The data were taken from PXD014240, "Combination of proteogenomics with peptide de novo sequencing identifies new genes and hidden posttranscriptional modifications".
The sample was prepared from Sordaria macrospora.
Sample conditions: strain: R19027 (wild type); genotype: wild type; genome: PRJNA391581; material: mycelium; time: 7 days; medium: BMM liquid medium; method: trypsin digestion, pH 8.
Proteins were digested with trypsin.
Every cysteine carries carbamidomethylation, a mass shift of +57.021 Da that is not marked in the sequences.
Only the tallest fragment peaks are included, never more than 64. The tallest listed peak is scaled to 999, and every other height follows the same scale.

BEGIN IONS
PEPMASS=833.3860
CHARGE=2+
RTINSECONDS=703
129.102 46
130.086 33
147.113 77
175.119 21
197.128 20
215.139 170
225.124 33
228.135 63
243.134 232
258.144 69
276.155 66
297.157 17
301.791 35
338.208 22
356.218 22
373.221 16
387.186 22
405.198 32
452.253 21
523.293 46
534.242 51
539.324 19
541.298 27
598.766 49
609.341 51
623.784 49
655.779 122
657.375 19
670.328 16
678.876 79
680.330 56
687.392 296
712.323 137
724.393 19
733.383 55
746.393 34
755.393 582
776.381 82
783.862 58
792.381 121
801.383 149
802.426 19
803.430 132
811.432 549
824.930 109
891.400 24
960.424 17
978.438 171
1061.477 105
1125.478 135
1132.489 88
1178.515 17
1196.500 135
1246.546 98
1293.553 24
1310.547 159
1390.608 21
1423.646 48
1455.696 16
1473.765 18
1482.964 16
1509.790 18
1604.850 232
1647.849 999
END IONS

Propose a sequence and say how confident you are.
ELLNAM(ox)SDNKEEEK
Match probability: 0.99

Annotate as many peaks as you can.
129.102 (y_1-H2O), 130.086 (y_1-NH3), 147.113 (y_1), 215.139 (a_2), 225.124 (b_2-H2O), 243.134 (b_2), 258.144 (y_2-H2O), 276.155 (y_2), 338.208 (b_3-H2O), 356.218 (b_3), 387.186 (y_3-H2O), 405.198 (y_3), 452.253 (b_4-H2O), 523.293 (b_5-H2O), 534.242 (y_4), 541.298 (b_5), 598.766 (y_10²⁺), 623.784 (y_11-CH4SO²⁺), 655.779 (y_11²⁺), 670.328 (b_6-H2O), 712.323 (y_12²⁺), 776.381 (y_6), 801.383 (prec-CH4SO²⁺), 891.400 (y_7), 960.424 (y_8-H2O), 978.438 (y_8), 1061.477 (y_9-CH4SO), 1125.478 (y_9), 1178.515 (y_10-H2O), 1196.500 (y_10), 1310.547 (y_11), 1390.608 (b_12), 1423.646 (y_12)

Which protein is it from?
Uncharacterized protein (SMACR_09066, A0A8S9A332), residues 108 to 121.